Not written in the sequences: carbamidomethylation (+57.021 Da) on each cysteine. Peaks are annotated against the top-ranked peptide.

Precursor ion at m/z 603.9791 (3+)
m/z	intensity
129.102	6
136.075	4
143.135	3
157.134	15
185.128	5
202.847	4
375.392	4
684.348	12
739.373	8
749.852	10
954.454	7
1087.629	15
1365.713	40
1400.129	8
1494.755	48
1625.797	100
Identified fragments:
1087.629 → y9
1365.713 → y11 +YD
1494.755 → y12 +E
1625.797 → y13 +M
185.128 → b2 +AL
129.102 → y1-18
739.373 → y12-17^2+
157.134 → a2
136.075 → Imm-Y
Best candidate: ALMEYDESLRGELRK
Confidence in the match: high
Formula: C77H128N22O26S
Monoisotopic mass: 1808.9091 Da
Bonds covered: 4 of 14
Observed mass: 1808.915 Da

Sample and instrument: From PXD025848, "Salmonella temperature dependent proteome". Sample source (organism): Salmonella enterica subsp. enterica serovar Typhimurium str. 14028S. The study examines how Salmonella Typhimurium adapts its proteome to growth outside the host, combining nutrient-rich (LB) or minimal (PCN) medium with growth temperatures from 8 °C to 37 °C. Whole-cell lysates of wild-type cultures at late-log phase were analysed by label-free quantification, with three biological replicates per condition. Each lower temperature was compared with 37 °C in the same medium. Recorded for this sample: strain: 14028s (NCTC 12023); genotype: wild type; material: whole cell lysate; treatment: growth temperature 20 °C; medium: LB medium. The protein sample was treated with trypsin for digestion. Mass spectrometer used: Q Exactive.